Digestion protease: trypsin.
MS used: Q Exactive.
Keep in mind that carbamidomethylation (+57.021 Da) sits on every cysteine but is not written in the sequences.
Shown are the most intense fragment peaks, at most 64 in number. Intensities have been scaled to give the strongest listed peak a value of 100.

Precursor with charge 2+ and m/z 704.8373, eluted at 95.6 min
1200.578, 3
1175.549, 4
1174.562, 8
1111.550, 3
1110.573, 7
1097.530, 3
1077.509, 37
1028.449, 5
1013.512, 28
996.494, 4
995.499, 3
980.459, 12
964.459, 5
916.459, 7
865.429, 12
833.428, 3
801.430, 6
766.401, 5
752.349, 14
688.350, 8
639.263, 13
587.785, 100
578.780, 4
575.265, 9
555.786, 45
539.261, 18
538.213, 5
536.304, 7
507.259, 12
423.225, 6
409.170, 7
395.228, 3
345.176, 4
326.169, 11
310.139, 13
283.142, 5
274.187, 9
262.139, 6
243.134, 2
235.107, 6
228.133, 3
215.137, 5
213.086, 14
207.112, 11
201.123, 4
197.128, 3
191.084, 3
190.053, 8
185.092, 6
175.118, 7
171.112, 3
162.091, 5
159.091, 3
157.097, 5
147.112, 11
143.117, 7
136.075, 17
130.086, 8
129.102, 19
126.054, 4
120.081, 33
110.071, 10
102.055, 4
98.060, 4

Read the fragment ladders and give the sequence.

With a charge of 2+, the precursor at m/z 704.8373 amounts to 1407.660 Da as a neutral molecule.

y series, C-terminal residue first, counted from water plus a proton (19.018):
y1 147.112: +128.094 = K
y2 262.139: +115.027 = D
y3 409.170: +147.031 = M(+15.99)
y4 538.213: +129.043 = E
y5 639.263: +101.050 = T
y6 752.349: +113.086 = L/I
y7 865.429: +113.080 = L/I
y8 980.459: +115.030 = D
y9 1077.509: +97.050 = P
y10 1174.562: +97.053 = P
Remaining mass between the last y ion and MH+: 234.11 = a gap that could be A + Y, or F + S, or H + P

Partial sequence: [gap 234.11]PPDLLTEM[+15.9949]DK. L is written for L/I.

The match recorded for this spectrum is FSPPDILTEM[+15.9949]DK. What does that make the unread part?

- FS: calculated 234.100, observed 234.11
Calculated mass 1407.659 Da; observed 1407.660 Da.

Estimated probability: 0.99
Peaks accounted for:
E immonium 102.06
F immonium 120.08
y1-H2O 129.10
y1-NH3 130.09
y1 147.11
int(SP-CO) 157.10
int(SP) 185.09
int(LT-H2O) 197.13
a2 207.11
int(PD) 213.09
int(LT) 215.14
b2 235.11
y2 262.14
int(PPD) 310.14
int(PDI) 326.17
y3-CH4SO 345.18
y3 409.17
int(PPDI) 423.23
y9-CH4SO 2+ 507.26
int(PPDIL) 536.30
y4 538.21
y9 2+ 539.26
y10-CH4SO 2+ 555.79
y5-CH4SO 575.27
y10-H2O 2+ 578.78
y10 2+ 587.79
y5 639.26
y6-CH4SO 688.35
y6 752.35
y7-CH4SO 801.43
y7 865.43
y8-CH4SO 916.46
y8 980.46
y9-CH4SO 1013.51
y9 1077.51
y10 1174.56